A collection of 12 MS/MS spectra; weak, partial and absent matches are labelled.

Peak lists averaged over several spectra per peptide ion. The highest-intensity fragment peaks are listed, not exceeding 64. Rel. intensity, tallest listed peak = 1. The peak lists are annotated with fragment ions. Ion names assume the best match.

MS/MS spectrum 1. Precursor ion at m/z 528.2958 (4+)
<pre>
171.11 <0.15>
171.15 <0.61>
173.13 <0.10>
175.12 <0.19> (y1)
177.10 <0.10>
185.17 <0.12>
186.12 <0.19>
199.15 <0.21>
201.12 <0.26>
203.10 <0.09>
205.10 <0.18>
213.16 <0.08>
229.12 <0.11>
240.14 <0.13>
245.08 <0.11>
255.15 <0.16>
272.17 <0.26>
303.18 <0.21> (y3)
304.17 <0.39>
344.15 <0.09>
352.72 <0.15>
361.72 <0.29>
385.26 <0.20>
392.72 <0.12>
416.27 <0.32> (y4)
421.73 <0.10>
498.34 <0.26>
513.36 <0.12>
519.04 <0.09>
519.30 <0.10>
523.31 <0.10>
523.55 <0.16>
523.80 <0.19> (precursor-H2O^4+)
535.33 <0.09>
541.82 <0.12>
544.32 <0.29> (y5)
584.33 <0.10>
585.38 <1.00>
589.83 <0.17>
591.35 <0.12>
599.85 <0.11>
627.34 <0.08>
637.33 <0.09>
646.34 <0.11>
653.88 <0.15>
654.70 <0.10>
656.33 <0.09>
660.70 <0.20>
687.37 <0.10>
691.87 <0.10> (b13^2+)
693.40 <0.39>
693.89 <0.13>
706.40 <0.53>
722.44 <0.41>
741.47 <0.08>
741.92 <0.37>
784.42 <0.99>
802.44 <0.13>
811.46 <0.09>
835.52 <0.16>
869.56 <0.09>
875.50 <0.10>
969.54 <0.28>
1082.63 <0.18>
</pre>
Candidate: LKKADVNQVVDGDALQLAGR, fairly confident, 90%
Explained intensity: 10%
Organism: Escherichia coli

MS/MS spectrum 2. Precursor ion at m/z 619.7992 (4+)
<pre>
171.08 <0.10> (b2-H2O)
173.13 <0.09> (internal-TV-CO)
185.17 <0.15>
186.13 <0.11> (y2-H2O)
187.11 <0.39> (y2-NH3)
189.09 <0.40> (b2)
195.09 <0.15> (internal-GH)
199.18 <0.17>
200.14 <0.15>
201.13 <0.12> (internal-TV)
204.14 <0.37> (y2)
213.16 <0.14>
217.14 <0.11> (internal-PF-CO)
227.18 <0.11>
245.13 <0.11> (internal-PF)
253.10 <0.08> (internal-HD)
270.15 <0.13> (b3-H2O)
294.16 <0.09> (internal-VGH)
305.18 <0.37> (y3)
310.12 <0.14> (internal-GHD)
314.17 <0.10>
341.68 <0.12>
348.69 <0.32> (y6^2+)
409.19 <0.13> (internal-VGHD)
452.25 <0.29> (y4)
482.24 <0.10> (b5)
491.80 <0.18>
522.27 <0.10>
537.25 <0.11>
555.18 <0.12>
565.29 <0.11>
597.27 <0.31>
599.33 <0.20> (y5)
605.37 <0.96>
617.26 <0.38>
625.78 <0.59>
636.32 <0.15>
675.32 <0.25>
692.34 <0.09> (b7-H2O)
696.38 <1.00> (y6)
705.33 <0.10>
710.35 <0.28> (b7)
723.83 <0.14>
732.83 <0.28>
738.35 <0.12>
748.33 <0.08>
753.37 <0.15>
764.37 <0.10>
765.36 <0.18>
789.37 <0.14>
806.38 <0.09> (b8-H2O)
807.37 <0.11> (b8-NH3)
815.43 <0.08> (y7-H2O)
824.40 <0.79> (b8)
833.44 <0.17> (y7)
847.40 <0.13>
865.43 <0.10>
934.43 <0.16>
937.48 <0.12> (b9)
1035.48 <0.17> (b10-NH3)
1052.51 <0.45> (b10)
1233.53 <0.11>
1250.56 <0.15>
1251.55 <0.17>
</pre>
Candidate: STVGHDLNLDVC[Methyl]SKC[Carbamidomethyl]HPFFTGK, confident, 99%
Explained intensity: 53%
Organism: Escherichia coli

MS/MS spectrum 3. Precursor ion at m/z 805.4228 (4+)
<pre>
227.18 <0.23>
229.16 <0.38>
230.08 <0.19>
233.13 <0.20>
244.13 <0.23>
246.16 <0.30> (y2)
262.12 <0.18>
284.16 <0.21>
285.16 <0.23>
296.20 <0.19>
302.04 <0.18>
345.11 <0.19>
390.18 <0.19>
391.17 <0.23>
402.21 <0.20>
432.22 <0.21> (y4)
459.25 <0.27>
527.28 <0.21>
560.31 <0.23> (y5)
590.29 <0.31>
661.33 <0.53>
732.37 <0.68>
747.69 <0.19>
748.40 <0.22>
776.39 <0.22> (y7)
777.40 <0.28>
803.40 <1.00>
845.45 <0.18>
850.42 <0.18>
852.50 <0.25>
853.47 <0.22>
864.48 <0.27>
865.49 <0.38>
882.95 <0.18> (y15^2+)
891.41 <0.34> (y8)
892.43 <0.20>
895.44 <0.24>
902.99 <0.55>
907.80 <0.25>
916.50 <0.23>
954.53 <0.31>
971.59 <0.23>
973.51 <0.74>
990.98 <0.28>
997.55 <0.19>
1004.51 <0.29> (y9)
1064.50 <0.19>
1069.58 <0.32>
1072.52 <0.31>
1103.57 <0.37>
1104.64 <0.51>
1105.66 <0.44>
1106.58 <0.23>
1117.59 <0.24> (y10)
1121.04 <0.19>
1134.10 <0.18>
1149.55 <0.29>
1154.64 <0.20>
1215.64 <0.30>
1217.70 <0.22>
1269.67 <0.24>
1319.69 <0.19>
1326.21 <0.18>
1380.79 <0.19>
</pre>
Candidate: ITGIQITKAANDDLLNSFWLLDSEKGEAR, fairly confident, 90%
Explained intensity: 11%
Organism: Escherichia coli

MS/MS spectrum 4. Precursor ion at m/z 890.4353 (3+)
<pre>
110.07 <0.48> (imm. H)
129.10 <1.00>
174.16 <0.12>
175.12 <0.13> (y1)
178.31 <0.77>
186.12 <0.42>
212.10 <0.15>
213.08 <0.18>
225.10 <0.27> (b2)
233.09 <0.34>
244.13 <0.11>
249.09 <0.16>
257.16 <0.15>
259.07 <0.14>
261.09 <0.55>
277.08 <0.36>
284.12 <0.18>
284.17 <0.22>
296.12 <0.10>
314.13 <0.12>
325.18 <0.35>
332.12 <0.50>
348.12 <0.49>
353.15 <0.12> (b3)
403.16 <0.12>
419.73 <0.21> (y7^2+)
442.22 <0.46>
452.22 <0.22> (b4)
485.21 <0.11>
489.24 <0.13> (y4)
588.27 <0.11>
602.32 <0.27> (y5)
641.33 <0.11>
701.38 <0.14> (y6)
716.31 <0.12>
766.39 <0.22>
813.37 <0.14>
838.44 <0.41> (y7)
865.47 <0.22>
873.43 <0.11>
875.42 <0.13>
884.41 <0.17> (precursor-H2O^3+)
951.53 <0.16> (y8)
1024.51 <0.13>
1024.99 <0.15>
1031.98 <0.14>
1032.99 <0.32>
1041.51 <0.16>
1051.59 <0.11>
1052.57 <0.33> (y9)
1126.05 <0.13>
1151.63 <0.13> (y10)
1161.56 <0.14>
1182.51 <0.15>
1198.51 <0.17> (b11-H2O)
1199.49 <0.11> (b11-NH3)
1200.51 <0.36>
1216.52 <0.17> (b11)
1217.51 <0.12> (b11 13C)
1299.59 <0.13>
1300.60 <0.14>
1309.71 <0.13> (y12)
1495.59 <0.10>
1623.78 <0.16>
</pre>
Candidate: HSQVFSTAEDNQ[Oxidation]SAVTIHVLQGER, confident, 99%
Explained intensity: 27%
Organism: Escherichia coli

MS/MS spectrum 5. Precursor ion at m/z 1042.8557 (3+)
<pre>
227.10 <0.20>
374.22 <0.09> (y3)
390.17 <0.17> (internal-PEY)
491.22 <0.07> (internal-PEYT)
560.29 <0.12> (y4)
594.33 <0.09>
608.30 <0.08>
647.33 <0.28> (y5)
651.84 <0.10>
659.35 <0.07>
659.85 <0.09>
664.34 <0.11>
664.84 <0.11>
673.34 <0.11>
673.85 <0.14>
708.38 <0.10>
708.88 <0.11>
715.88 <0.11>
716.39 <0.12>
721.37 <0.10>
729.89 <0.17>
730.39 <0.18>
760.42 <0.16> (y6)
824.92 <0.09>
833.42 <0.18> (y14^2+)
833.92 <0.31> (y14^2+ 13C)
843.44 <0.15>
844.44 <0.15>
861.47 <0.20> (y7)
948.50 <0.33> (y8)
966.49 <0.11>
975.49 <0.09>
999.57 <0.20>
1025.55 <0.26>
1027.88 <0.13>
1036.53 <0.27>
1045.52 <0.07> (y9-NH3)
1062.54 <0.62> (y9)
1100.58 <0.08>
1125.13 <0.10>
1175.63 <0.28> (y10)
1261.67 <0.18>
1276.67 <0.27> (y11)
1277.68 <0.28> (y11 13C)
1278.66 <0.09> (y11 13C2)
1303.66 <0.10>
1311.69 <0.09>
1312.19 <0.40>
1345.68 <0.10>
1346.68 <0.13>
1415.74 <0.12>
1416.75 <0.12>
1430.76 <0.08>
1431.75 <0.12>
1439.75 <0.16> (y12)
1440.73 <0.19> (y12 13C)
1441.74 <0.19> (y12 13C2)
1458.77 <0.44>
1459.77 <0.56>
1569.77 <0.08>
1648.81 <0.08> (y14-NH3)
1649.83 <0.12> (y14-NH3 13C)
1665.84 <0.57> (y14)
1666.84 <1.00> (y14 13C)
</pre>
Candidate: SENKTTGD[Methylthio]RLSIIPEYTLNSTLSWQAR, fairly confident, 90%
Explained intensity: 49%
Organism: Escherichia coli

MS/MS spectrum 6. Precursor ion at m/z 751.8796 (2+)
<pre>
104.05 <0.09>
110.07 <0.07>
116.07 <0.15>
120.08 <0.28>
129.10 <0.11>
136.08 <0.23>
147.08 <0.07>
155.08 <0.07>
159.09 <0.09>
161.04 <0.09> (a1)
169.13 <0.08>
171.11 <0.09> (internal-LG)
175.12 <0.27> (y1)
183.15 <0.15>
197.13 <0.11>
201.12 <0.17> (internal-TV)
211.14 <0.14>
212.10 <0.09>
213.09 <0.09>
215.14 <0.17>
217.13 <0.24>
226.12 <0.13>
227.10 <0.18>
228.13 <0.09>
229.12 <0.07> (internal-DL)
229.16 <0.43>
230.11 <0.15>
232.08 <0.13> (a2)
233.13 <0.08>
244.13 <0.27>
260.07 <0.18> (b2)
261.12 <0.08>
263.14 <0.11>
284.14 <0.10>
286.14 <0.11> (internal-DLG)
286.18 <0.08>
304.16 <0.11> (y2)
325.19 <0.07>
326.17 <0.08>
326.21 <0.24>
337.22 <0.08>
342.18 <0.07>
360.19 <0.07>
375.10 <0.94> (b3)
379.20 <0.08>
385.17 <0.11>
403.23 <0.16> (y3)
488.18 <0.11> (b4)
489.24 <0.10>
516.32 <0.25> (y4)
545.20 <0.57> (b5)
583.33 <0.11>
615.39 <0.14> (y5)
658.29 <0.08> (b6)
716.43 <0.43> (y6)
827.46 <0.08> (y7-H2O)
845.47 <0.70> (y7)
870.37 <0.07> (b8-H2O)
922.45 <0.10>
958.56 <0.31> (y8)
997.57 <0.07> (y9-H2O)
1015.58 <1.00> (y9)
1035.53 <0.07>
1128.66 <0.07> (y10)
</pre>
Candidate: [Formyl]-C[Carbamidomethyl]ADLGLETVIVER, confident, 99%
Explained intensity: 55%
Organism: Escherichia coli

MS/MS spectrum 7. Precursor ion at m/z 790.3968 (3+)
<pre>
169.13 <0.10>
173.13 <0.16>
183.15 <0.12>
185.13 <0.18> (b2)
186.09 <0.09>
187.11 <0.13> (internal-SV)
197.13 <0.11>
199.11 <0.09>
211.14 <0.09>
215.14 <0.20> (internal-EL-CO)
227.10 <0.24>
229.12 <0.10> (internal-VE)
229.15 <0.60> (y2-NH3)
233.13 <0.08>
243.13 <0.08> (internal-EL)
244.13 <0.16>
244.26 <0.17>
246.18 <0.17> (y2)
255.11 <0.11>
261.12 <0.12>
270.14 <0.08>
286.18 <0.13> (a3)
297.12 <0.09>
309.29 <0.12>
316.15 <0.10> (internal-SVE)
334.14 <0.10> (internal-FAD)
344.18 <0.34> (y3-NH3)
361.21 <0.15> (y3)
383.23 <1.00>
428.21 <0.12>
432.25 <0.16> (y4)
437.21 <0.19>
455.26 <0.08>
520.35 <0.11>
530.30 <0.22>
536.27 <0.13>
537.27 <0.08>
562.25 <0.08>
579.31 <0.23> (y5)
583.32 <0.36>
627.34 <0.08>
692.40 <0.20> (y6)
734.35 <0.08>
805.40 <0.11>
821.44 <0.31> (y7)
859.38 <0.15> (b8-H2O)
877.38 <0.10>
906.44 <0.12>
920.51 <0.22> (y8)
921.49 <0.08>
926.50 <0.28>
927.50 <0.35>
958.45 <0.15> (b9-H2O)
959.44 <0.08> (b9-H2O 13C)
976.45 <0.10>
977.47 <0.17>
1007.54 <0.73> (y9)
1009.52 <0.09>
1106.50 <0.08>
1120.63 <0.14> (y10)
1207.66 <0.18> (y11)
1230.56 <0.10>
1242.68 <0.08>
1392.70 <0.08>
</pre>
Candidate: LAEGEEFTVGQ[Deamidated]SISVELFADVK, confident, 99%
Explained intensity: 44%
Organism: Escherichia coli

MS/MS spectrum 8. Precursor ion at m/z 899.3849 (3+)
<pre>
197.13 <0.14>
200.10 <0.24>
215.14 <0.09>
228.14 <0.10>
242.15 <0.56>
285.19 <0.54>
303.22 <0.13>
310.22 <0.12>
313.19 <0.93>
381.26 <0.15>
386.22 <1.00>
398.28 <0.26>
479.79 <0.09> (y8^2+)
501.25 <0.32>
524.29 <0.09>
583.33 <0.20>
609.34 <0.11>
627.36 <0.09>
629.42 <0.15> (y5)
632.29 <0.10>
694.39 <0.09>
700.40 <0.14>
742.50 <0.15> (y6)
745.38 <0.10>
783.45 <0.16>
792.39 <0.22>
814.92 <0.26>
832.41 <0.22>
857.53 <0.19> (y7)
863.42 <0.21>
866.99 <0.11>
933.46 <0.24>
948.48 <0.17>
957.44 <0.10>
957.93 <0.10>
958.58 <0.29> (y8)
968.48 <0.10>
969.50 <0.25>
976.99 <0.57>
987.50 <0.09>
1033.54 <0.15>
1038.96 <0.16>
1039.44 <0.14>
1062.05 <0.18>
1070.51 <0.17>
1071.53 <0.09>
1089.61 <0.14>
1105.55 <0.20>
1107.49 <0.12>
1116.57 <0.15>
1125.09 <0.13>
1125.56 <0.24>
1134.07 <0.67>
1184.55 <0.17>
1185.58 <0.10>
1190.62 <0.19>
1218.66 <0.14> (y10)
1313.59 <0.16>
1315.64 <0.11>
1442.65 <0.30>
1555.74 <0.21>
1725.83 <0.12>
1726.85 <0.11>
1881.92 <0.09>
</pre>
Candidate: WMYHYCCDNFDEMTDINKVLR, fairly confident, 90%
Explained intensity: 7%
Organism: Escherichia coli

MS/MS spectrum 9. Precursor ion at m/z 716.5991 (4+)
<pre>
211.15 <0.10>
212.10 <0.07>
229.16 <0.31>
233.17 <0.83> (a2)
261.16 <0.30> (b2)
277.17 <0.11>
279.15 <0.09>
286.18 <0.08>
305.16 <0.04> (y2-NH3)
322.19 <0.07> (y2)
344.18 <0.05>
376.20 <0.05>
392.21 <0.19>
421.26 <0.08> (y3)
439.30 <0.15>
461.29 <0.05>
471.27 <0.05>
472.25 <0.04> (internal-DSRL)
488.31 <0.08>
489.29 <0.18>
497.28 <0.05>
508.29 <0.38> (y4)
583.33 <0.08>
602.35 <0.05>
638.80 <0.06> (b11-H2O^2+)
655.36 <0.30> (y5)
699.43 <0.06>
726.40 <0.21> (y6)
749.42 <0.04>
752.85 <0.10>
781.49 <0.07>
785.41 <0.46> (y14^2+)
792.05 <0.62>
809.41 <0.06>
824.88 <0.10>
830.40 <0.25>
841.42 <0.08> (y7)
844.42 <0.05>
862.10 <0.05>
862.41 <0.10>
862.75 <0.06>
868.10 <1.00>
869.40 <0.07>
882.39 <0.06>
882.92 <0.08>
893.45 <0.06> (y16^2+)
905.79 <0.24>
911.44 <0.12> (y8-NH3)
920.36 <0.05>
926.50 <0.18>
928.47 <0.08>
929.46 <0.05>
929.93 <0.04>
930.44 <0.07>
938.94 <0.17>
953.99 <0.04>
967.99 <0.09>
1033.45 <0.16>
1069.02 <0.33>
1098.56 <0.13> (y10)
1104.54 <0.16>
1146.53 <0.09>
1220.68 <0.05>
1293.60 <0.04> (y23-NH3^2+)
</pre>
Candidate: FLIDSR[Deamidated]DTETDSRLDGLSDAFSVFR, fairly confident, 95%
Explained intensity: 34%
Organism: Escherichia coli

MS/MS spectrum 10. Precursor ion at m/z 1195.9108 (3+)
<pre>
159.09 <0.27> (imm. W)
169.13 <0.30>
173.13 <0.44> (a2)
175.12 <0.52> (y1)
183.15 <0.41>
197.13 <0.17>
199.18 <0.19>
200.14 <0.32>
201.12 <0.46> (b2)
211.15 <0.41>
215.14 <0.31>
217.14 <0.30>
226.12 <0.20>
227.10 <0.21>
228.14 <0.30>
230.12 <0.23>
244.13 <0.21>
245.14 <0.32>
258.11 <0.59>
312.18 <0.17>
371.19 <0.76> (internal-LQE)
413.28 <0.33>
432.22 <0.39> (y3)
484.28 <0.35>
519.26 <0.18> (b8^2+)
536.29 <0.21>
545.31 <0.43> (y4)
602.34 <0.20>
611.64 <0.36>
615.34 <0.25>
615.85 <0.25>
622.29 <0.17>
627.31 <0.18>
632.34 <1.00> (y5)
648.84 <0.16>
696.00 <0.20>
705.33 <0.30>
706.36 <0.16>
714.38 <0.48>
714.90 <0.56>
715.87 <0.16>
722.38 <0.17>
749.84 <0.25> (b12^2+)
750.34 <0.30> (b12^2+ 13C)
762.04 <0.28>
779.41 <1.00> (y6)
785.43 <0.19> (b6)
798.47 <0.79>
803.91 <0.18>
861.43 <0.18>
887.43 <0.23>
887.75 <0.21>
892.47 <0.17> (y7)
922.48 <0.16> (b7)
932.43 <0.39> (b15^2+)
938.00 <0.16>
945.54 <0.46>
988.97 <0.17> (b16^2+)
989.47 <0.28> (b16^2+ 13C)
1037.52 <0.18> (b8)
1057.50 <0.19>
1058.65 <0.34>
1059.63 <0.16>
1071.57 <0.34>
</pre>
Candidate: SLREWLHDSQMDLHDIH[Oxidation]IGYSSGIFSLQER, tentative, 60%; SLREWLHDSQM[Oxidation]DLHDIHIGYSSGIFSLQER, doubtful, 30%
Organism: Escherichia coli

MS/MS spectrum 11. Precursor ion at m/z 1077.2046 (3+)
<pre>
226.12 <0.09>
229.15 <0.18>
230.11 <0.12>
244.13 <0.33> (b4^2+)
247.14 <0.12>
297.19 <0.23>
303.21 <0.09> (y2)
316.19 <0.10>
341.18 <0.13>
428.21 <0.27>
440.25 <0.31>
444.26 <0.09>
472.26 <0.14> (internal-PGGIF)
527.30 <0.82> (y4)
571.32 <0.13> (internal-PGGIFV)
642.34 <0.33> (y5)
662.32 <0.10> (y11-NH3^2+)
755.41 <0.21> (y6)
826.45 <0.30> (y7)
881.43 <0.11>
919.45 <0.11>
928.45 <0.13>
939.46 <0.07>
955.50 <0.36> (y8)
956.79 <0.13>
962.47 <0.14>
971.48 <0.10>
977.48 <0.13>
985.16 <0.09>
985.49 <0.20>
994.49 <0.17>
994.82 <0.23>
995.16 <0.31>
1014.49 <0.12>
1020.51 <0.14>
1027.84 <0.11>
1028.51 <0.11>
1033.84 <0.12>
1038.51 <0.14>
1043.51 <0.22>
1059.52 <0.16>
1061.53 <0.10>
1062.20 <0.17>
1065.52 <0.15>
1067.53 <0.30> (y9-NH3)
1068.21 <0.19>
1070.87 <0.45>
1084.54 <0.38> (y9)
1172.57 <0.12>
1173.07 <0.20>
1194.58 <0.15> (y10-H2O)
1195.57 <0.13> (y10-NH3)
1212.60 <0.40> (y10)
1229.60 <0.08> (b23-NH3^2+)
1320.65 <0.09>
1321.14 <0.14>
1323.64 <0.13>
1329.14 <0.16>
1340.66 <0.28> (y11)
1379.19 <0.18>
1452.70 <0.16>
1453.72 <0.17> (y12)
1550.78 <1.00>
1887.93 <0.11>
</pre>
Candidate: RCLNPGGIFVAQNGVCFLQQEEAIDSHRK, fairly confident, 90%
Explained intensity: 37%
Organism: Escherichia coli

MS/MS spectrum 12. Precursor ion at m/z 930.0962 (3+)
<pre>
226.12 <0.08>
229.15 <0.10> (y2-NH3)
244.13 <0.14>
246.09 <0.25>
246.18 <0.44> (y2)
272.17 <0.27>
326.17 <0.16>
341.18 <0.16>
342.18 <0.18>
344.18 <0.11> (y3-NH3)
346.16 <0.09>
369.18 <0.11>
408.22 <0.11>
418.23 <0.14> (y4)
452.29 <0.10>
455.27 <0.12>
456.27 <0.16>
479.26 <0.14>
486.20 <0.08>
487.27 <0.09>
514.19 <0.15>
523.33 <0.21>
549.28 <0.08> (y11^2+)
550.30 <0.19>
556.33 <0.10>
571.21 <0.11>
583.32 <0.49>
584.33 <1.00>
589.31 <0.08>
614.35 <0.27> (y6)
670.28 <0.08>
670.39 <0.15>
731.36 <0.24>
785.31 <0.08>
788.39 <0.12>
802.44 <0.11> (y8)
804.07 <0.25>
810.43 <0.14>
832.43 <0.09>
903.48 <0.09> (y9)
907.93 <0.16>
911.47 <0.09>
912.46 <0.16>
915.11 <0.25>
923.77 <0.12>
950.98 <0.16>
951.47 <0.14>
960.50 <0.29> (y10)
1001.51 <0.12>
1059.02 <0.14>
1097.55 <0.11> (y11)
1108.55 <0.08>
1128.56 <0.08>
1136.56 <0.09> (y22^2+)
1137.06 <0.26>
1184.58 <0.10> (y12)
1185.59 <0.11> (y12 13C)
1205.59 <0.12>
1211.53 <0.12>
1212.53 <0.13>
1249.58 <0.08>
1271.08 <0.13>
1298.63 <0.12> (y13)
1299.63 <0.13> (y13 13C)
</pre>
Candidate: [Methylthio]-MAMHGVDTPIDYLNSHGTSTPVGDVK, fairly confident, 90%
Explained intensity: 22%
Organism: Escherichia coli

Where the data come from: Source organism: Escherichia coli. Fragment ions were generated by HCD.